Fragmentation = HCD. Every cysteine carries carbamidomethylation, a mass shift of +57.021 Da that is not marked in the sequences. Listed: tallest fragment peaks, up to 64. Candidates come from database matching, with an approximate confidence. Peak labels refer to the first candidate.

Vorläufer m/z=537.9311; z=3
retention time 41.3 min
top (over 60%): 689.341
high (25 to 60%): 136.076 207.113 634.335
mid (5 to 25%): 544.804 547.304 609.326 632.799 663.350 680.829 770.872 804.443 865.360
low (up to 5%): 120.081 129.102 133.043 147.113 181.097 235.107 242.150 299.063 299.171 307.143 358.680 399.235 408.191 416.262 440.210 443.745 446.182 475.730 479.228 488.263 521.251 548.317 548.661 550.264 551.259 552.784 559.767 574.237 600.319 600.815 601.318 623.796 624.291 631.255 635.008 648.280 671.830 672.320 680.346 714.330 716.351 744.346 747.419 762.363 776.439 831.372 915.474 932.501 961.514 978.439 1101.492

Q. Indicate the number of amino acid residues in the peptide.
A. The peptide has 13 residues.

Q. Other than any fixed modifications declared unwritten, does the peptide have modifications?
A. No modification to report.

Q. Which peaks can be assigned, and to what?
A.
  133.043 immonium C(cam)
  136.076 immonium Y
  207.113 a2+
  235.107 b2+
  242.150 y2-H2O+
  299.171 int(QGL)
  399.235 y3-NH3+
  416.262 y3+
  446.182 int(CER)
  488.263 int(LSMR)
  544.804 y9++
  547.304 y4+
  574.237 int(CERQ)
  600.319 y10-H2O++
  600.815 y10-NH3++
  601.318 y10-NH3++ M+1
  609.326 y10++
  634.335 y5+
  680.829 y11-NH3++
  689.341 y11++
  747.419 y6+
  762.363 y12-NH3++
  770.872 y12++
  804.443 y7+
  865.360 b7+
  915.474 y8-NH3+
  932.501 y8+
  978.439 b8+

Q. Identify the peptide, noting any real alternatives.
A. AYCERQGLSMRQI, confident

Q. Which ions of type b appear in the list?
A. b2, b7 and b8.

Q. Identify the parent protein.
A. Small ubiquitin-related modifier 3 (SUMO3, P55854), residues 45 to 57 (shared; other genes: 1).

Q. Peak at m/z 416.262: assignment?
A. The signal at m/z 416.262 corresponds to y3+, namely the last 3 residues (RQI), charge 1+.

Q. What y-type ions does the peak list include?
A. y3, y4, y5, y6, y7, y8, y9, y10, y11 and y12.